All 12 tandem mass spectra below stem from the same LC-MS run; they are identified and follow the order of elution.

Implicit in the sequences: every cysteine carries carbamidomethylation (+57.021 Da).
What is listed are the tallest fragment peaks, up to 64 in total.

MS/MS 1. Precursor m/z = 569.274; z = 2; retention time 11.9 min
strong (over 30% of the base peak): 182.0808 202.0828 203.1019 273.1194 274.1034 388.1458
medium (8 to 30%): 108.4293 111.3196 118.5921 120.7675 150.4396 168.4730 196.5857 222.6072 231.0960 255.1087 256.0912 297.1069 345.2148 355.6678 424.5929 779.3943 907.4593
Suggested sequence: TEQTTTMTPK - 0.90
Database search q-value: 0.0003 | Protein match: Uridine kinase (udk, Q9KT67) | Measured neutral mass: 1136.533 Da
Marked peaks:
203.1019 → a2
231.0960 → b2
345.2148 → y3
779.3943 → y7
907.4593 → y8

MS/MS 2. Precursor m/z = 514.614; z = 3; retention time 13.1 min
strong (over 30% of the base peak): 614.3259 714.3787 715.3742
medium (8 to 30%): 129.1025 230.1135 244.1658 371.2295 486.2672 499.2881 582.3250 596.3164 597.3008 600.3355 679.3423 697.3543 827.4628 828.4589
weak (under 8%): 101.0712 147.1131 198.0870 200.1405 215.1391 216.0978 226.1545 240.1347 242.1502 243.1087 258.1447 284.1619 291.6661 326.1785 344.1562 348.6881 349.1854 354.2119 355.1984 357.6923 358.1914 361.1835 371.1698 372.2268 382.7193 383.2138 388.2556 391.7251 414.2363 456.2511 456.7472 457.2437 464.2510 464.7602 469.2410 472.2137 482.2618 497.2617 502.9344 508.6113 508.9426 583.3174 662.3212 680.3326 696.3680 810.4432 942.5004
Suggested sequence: KELQTNITQNQPK - 0.99
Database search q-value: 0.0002 | Protein match: Chemotaxis protein CheX (VC_1197, Q9KSQ9) | Measured neutral mass: 1540.820 Da
Marked peaks:
101.0712 → imm(Q)
129.1025 → y1-H2O
147.1131 → y1
198.0870 → internal TN-H2O
215.1391 → internal IT
216.0978 → internal TN
226.1545 → y2-H2O
230.1135 → internal QT
240.1347 → b2-H2O
242.1502 → internal LQ
243.1087 → internal QN
244.1658 → y2
258.1447 → b2
291.6661 → b5-H2O 2+
344.1562 → internal QTN
348.6881 → b6-H2O 2+
354.2119 → y3-H2O
355.1984 → y3-NH3
357.6923 → b6 2+
358.1914 → y6 2+
371.1698 → internal QNQ
371.2295 → b3
372.2268 → y3
414.2363 → b7 2+
457.2437 → internal LQTN
464.7602 → b8 2+
469.2410 → y4-NH3
472.2137 → internal TQNQ
482.2618 → b4-NH3
486.2672 → y4
499.2881 → b4
508.6113 → prec-H2O 3+
508.9426 → prec-NH3 3+
582.3250 → b5-H2O
597.3008 → y5-NH3
600.3355 → b5
614.3259 → y5
696.3680 → b6-H2O
697.3543 → b6-NH3
714.3787 → b6
715.3742 → y6
810.4432 → b7-NH3
827.4628 → b7
828.4589 → y7
942.5004 → y8

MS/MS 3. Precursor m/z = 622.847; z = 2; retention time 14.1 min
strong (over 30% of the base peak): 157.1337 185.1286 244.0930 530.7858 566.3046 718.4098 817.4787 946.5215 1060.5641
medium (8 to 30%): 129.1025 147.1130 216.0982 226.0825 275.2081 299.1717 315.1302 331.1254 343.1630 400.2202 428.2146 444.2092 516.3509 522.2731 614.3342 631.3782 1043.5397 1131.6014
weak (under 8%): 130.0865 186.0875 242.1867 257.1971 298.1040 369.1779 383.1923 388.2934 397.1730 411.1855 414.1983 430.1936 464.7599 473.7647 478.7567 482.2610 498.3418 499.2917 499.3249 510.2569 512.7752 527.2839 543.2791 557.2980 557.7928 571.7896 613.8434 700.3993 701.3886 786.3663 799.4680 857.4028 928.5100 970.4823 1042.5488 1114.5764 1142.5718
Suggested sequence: LANEVSDQLKK - 0.99
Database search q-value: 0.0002 | Protein match: ParA family protein (VC_2773, Q9KNG6) | Measured neutral mass: 1243.679 Da
Marked peaks:
129.1025 → y1-H2O
130.0865 → y1-NH3
147.1130 → y1
157.1337 → a2
185.1286 → b2
186.0875 → internal AN
216.0982 → internal NE-CO
226.0825 → internal NE-H2O
242.1867 → internal LK
244.0930 → internal NE
257.1971 → y2-H2O
275.2081 → y2
299.1717 → b3
315.1302 → internal ANE
331.1254 → internal SDQ
343.1630 → internal NEV
388.2934 → y3
400.2202 → a4
411.1855 → b4-NH3
414.1983 → internal ANEV
428.2146 → b4
430.1936 → internal NEVS
444.2092 → internal SDQL
464.7599 → y8-H2O 2+
473.7647 → y8 2+
498.3418 → y4-H2O
499.2917 → a5
499.3249 → y4-NH3
510.2569 → b5-NH3
516.3509 → y4
522.2731 → y9-NH3 2+
527.2839 → b5
530.7858 → y9 2+
557.2980 → y10-H2O 2+
557.7928 → y10-NH3 2+
566.3046 → y10 2+
613.8434 → prec-H2O 2+
614.3342 → prec-NH3 2+
631.3782 → y5
700.3993 → y6-H2O
701.3886 → y6-NH3
718.4098 → y6
799.4680 → y7-H2O
817.4787 → y7
857.4028 → b8
928.5100 → y8-H2O
946.5215 → y8
970.4823 → b9
1042.5488 → y9-H2O
1043.5397 → y9-NH3
1060.5641 → y9
1114.5764 → y10-NH3
1131.6014 → y10

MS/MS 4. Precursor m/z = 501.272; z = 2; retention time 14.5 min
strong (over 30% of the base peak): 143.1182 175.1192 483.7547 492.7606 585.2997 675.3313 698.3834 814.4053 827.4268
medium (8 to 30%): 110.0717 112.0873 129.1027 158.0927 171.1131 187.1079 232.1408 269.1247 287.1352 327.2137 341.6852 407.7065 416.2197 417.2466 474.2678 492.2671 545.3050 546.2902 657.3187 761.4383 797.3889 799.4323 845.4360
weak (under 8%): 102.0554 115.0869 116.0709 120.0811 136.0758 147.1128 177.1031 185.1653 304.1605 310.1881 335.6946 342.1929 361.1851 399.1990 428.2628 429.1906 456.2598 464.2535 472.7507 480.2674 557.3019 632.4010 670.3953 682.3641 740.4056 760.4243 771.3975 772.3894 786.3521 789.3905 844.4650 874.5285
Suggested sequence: GLREEIER - 0.99
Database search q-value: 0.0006 | Protein match: Methyl-accepting chemotaxis protein (VC_A1069, Q9KKN3) | Measured neutral mass: 1000.529 Da
Marked peaks:
102.0554 → imm(E)
112.0873 → imm(R-NH3)
143.1182 → a2
158.0927 → y1-NH3
171.1131 → b2
175.1192 → y1
287.1352 → y2-NH3
304.1605 → y2
310.1881 → b3-NH3
327.2137 → b3
407.7065 → y6-NH3 2+
416.2197 → y6 2+
417.2466 → y3
428.2628 → a4
456.2598 → b4
464.2535 → y7-NH3 2+
492.2671 → prec-H2O 2+
492.7606 → prec-NH3 2+
546.2902 → y4
557.3019 → a5
585.2997 → b5
657.3187 → y5-H2O
675.3313 → y5
698.3834 → b6
799.4323 → a7
814.4053 → y6-NH3
827.4268 → b7

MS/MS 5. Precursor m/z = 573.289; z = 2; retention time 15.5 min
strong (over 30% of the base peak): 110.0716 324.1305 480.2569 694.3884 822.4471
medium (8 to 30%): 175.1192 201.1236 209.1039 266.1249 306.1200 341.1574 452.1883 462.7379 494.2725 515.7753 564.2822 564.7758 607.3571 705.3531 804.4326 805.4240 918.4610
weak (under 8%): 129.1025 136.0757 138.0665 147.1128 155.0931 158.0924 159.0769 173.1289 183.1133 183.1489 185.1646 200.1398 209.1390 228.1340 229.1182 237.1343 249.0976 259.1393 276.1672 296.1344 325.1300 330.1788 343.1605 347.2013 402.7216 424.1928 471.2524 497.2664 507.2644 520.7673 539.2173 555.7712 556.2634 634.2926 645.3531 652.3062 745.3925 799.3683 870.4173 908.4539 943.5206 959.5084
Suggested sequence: DAHQSLFATR - 0.99
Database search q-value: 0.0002 | Protein match: Oxaloacetate decarboxylase, alpha subunit (VC_0550, Q9KUH1) | Measured neutral mass: 1144.563 Da
Marked peaks:
110.0716 → imm(H)
158.0924 → y1-NH3
159.0769 → a2
173.1289 → internal SL-CO
175.1192 → y1
183.1133 → internal SL-H2O
201.1236 → internal SL
209.1039 → internal AH
259.1393 → y2-NH3
266.1249 → internal HQ
276.1672 → y2
296.1344 → a3
306.1200 → b3-H2O
324.1305 → b3
330.1788 → y3-NH3
347.2013 → y3
402.7216 → y7-H2O 2+
424.1928 → a4
452.1883 → b4
471.2524 → y8-H2O 2+
480.2569 → y8 2+
494.2725 → y4
507.2644 → y9-NH3 2+
515.7753 → y9 2+
539.2173 → b5
564.2822 → prec-H2O 2+
564.7758 → prec-NH3 2+
607.3571 → y5
634.2926 → b6-H2O
652.3062 → b6
694.3884 → y6
799.3683 → b7
804.4326 → y7-H2O
805.4240 → y7-NH3
822.4471 → y7
870.4173 → b8
959.5084 → y8

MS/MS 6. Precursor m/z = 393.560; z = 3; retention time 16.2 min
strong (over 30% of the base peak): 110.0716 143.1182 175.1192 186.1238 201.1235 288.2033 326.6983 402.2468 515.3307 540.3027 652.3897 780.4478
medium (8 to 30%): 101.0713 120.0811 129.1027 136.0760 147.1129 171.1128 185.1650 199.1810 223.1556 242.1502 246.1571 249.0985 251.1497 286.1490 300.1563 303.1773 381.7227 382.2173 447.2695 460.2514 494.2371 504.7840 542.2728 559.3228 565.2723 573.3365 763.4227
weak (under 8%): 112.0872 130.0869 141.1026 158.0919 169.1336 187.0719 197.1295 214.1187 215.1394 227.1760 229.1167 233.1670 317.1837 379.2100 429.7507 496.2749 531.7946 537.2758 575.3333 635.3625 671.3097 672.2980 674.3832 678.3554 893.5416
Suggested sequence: VADLQHIVQR - 0.99
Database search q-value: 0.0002 | Protein match: Holliday junction branch migration complex subunit RuvB (ruvB, Q9KR02) | Measured neutral mass: 1177.658 Da
Marked peaks:
101.0713 → imm(Q)
110.0716 → imm(H)
112.0872 → imm(R-NH3)
143.1182 → a2
158.0919 → y1-NH3
171.1128 → b2
175.1192 → y1
187.0719 → internal AD
201.1235 → internal DL-CO
223.1556 → internal HI-CO
229.1167 → internal DL
242.1502 → internal LQ
251.1497 → internal HI
286.1490 → y2-NH3
300.1563 → internal ADL
303.1773 → y2
326.6983 → y5 2+
379.2100 → internal LQH
382.2173 → y6-NH3 2+
402.2468 → y3
429.7507 → b8-H2O 2+
447.2695 → y7 2+
494.2371 → internal DLQH
496.2749 → y8-NH3 2+
504.7840 → y8 2+
515.3307 → y4
531.7946 → y9-NH3 2+
540.3027 → y9 2+
635.3625 → y5-NH3
652.3897 → y5
763.4227 → y6-NH3
780.4478 → y6

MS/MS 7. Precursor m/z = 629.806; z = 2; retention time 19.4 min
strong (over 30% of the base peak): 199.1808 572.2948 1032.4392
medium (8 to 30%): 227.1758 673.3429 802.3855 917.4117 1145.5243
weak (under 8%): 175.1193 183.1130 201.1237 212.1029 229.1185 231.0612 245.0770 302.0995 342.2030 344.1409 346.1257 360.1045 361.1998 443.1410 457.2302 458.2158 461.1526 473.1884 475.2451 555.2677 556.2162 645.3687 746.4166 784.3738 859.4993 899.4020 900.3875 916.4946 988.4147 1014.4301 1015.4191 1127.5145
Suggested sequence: ILDDETPNWR - 0.99
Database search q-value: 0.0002 | Protein match: Phage shock protein B (VC_1677, Q9KRG5) | Measured neutral mass: 1257.597 Da
Marked peaks:
175.1193 → y1
199.1808 → a2
201.1237 → internal LD-CO
212.1029 → internal PN
227.1758 → b2
229.1185 → internal LD
231.0612 → internal DD
245.0770 → internal DE
342.2030 → b3
346.1257 → internal DET
360.1045 → internal DDE
361.1998 → y2
457.2302 → b4
458.2158 → y3-NH3
461.1526 → internal DDET
473.1884 → internal LDDE
475.2451 → y3
555.2677 → y4-NH3
572.2948 → y4
673.3429 → y5
784.3738 → b7
802.3855 → y6
899.4020 → y7-H2O
900.3875 → y7-NH3
917.4117 → y7
1014.4301 → y8-H2O
1015.4191 → y8-NH3
1032.4392 → y8
1127.5145 → y9-H2O
1145.5243 → y9
Apparently also in the isolation window: GDEVLTSGGLVGR/2 at m/z 630.33, with b3 302.0995, y7 645.3687, y8 746.4166, y9 859.4993

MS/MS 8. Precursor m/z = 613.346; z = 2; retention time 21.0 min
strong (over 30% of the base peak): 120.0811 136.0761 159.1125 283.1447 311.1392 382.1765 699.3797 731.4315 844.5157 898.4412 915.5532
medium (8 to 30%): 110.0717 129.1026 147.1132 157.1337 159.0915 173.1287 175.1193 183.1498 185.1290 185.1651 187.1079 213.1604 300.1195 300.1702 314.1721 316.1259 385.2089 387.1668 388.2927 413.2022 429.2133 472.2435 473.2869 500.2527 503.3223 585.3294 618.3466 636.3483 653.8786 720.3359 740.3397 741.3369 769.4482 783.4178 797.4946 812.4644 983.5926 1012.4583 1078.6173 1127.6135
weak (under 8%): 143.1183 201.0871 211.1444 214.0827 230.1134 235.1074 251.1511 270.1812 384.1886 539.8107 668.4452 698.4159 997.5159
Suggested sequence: FYALLDDKLK - 0.99
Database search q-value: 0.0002 | Protein match: Anaerobic ribonucleoside-triphosphate reductase (VC_A0511, Q9KM77) | Measured neutral mass: 1224.677 Da
Marked peaks:
120.0811 → imm(F)
129.1026 → y1-H2O
136.0761 → imm(Y)
147.1132 → y1
157.1337 → internal AL-CO
185.1290 → internal AL
235.1074 → internal YA
283.1447 → a2
311.1392 → b2
382.1765 → b3
388.2927 → y3
472.2435 → internal LDDK
503.3223 → y4
539.8107 → y9 2+
618.3466 → y5
731.4315 → y6
844.5157 → y7
915.5532 → y8
1078.6173 → y9

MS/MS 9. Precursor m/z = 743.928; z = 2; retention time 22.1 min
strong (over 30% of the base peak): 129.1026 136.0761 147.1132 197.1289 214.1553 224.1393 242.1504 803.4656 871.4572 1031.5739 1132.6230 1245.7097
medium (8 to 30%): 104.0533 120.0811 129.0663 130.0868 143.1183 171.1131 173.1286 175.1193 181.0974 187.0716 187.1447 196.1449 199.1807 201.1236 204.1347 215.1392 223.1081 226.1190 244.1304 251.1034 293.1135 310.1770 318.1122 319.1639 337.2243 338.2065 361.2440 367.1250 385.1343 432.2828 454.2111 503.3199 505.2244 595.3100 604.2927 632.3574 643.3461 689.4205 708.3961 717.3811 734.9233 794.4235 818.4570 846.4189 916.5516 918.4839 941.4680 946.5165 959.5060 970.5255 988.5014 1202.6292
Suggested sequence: QIITDINSVAATIK - 0.99
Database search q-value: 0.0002 | Protein match: Methyl-accepting chemotaxis protein (VC_0098, Q9KVP3) | Measured neutral mass: 1485.841 Da
Marked peaks:
129.1026 → y1-H2O
130.0868 → y1-NH3
147.1132 → y1
214.1553 → a2
224.1393 → b2-H2O
226.1190 → internal AAT-H2O
242.1504 → b2
244.1304 → internal AAT
337.2243 → b3-H2O
338.2065 → b3-NH3
361.2440 → y3
432.2828 → y4
503.3199 → y5
689.4205 → y7
734.9233 → prec-H2O 2+
803.4656 → y8
916.5516 → y9
1031.5739 → y10
1132.6230 → y11
1245.7097 → y12

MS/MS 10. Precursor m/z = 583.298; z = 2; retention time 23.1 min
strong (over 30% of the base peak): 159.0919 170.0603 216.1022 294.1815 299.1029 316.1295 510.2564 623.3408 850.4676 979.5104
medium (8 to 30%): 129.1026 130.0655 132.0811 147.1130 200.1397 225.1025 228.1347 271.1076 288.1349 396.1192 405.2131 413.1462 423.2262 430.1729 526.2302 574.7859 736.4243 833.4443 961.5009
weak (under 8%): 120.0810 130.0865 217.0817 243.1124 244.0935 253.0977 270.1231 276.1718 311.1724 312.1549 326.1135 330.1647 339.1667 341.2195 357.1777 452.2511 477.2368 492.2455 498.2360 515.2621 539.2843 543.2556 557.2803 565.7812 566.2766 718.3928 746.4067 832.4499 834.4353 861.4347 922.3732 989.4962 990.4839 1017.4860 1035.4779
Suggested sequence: WENILSEFK - 0.99
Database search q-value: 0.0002 | Protein match: Uncharacterized protein (VC_1492, Q9KRZ1) | Measured neutral mass: 1164.581 Da
Marked peaks:
120.0810 → imm(F)
129.1026 → y1-H2O
130.0865 → y1-NH3
147.1130 → y1
159.0919 → imm(W)
200.1397 → internal NI-CO
217.0817 → internal SE
228.1347 → internal NI
244.0935 → internal EN
276.1718 → y2-H2O
288.1349 → a2
294.1815 → y2
312.1549 → internal LSE-H2O
316.1295 → b2
330.1647 → internal LSE
339.1667 → internal ENI-H2O
341.2195 → internal NIL
357.1777 → internal ENI
405.2131 → y3-H2O
413.1462 → b3-NH3
423.2262 → y3
430.1729 → b3
477.2368 → internal LSEF
492.2455 → y4-H2O
510.2564 → y4
515.2621 → a4
526.2302 → b4-NH3
543.2556 → b4
574.7859 → prec-NH3 2+
623.3408 → y5
736.4243 → y6
832.4499 → y7-H2O
833.4443 → y7-NH3
850.4676 → y7
961.5009 → y8-H2O
979.5104 → y8

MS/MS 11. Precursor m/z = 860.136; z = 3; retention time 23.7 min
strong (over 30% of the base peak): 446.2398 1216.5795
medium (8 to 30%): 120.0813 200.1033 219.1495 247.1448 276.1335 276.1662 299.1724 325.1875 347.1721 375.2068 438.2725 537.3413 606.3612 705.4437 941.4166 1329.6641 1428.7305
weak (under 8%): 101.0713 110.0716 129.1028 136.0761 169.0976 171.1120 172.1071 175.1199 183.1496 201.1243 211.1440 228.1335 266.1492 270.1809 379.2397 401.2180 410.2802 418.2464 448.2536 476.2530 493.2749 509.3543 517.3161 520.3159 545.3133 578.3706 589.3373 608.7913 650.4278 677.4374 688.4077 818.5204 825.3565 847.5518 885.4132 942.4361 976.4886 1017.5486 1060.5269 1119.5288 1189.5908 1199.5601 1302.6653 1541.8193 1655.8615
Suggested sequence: VFQAVPAPLNLVIPPHMYLSDTR - 0.99
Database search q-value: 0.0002 | Protein match: Ubiquinol-cytochrome c reductase iron-sulfur subunit (VC_0573, Q9KUE8) | Measured neutral mass: 2577.386 Da
Marked peaks:
101.0713 → imm(Q)
110.0716 → imm(H)
120.0813 → imm(F)
136.0761 → imm(Y)
169.0976 → internal PA
171.1120 → internal AV
172.1071 → internal QA-CO
175.1199 → y1
183.1496 → internal PL-CO
200.1033 → internal QA
201.1243 → internal LS
211.1440 → internal PL
219.1495 → a2
228.1335 → internal LN
247.1448 → b2
266.1492 → internal PAP
276.1335 → internal FQ
276.1662 → y2
299.1724 → internal QAV
325.1875 → internal PLN
347.1721 → internal FQA
375.2068 → b3
418.2464 → a4
438.2725 → internal PLNL
446.2398 → b4
493.2749 → internal PAPLN
517.3161 → a5
537.3413 → internal PLNLV
545.3133 → b5
606.3612 → internal PAPLNL
608.7913 → y10 2+
650.4278 → internal PLNLVI
885.4132 → y7
1017.5486 → y18 2+
1119.5288 → y9
1199.5601 → y10-NH3
1216.5795 → y10
1329.6641 → y11
1428.7305 → y12
1541.8193 → y13
1655.8615 → y14

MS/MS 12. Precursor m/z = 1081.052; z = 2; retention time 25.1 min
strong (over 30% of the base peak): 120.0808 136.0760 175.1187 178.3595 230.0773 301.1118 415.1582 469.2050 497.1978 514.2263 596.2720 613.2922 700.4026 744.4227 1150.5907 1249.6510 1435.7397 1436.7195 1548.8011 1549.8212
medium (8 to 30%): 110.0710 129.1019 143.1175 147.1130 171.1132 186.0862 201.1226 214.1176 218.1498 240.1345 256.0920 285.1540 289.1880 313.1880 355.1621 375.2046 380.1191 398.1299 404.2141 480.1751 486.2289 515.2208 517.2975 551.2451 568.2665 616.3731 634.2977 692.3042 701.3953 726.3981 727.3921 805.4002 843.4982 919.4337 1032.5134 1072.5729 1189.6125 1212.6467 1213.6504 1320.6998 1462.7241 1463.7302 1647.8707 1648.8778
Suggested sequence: DNANVVIDAVCFVQVIDAAK - 0.99
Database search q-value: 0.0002 | Protein match: Protein QmcA (VC_0976, Q9KTC6) | Measured neutral mass: 2160.089 Da
Marked peaks:
120.0808 → imm(F)
129.1019 → y1-H2O
143.1175 → internal AV-CO
147.1130 → y1
171.1132 → internal AV
186.0862 → internal NA
201.1226 → y2-NH3
214.1176 → internal NV
218.1498 → y2
230.0773 → b2
285.1540 → internal ANV
289.1880 → y3
301.1118 → b3
313.1880 → internal NVV
375.2046 → internal FVQ
398.1299 → b4-NH3
404.2141 → y4
415.1582 → b4
486.2289 → a5
497.1978 → b5-NH3
514.2263 → b5
517.2975 → y5
596.2720 → b6-NH3
613.2922 → b6
616.3731 → y6
727.3921 → y7-NH3
744.4227 → y7
843.4982 → y8
1150.5907 → y10
1249.6510 → y11
1320.6998 → y12
1435.7397 → y13
1548.8011 → y14
1647.8707 → y15
1648.8778 → y15 13C

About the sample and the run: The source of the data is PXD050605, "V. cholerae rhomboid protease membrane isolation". The material is from Vibrio cholerae O1 biovar El Tor str. N16961. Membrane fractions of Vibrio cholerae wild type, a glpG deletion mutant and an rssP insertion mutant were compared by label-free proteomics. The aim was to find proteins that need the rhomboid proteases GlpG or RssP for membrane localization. Cells lysed by French Press, membranes pelleted by ultracentrifugation, SDS-PAGE gel cut into 10 bands, in-gel trypsin digestion, nanoLC-MS/MS on Orbitrap Fusion Lumos, data-dependent acquisition. Proteolysis: trypsin. Instrument | Orbitrap Fusion Lumos.